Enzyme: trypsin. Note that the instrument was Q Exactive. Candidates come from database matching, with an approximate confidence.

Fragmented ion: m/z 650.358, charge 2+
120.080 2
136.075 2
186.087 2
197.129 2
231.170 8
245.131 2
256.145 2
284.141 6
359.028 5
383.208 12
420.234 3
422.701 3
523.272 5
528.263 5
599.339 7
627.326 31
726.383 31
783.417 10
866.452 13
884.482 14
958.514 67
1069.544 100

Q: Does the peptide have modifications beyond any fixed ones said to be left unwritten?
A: No modification to report.

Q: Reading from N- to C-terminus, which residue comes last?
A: Valine [V].

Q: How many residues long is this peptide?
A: Peptide length = 12 residues.

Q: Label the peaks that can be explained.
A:
231.170  y2
197.129  b2
627.326  b5
783.417  b7
1069.544  b10
866.452  b8-18
186.087  internal GQ
256.145  internal PW-28
284.141  internal PW
383.208  internal PWV
528.263  internal PFPW
120.080  imm F

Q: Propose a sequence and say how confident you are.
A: {"VPFPWVGTGQLV": 0.99}

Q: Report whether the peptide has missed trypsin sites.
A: No.